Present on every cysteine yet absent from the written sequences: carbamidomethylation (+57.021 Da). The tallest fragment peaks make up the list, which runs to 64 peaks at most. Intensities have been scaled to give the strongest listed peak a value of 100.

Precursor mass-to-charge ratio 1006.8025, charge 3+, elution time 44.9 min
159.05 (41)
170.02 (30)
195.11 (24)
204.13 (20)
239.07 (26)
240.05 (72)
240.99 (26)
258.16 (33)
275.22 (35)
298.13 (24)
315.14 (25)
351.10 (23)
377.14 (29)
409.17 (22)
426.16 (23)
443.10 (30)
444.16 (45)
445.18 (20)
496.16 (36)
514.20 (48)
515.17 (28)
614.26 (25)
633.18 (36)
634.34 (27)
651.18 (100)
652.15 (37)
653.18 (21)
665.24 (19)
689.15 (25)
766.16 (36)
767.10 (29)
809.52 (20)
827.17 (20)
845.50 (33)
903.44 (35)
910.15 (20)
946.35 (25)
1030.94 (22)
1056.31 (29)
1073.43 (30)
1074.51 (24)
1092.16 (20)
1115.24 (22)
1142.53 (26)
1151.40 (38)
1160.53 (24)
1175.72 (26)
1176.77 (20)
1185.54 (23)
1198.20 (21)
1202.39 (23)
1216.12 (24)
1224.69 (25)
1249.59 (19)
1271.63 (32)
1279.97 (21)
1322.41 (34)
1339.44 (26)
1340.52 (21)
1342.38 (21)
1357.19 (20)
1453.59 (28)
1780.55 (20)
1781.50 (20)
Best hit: EKWQQGNTFTCSVLHEGLHN[Deamidated]HHTEK (98%)
Modified residues: deamidation on N20 | Theoretical neutral mass: 3017.3839 Da | Matched intensity: 40% | Backbone bonds with an ion: 11 of 24 | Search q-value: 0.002 | Neutral mass: 3017.386 Da | Order taken from the database: E1-K2, G6-L14, G17-L18, T23-K25
Identified fragments: 651.18 y_5; 240.05 b_2-18; 514.20 y_4; 444.16 b_3; 159.05 Imm-W; 652.15 y_5 isotope; 496.16 y_4-18; 766.16 y_6; 903.44 y_7; 258.16 b_2; 1073.43 y_9; 377.14 y_3; 1339.44 y_11; 1175.72 b_20-18^2+; 1160.53 y_20^2+; 1185.54 y_10-17; 1202.39 y_10; 351.10 b_5^2+; 426.16 b_3-18; 1340.52 y_11 isotope

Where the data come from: Derived from Plasmodium berghei ANKA. Recorded for this sample: strain: ANKA; material: purified gametocytes; extract: co-immunoprecipitation, on-bead trypsin digest. The protein sample was treated with trypsin for digestion. The experiment used Orbitrap Fusion Lumos as its mass spectrometer. Expect fragment mass errors of up to 0.5 m/z.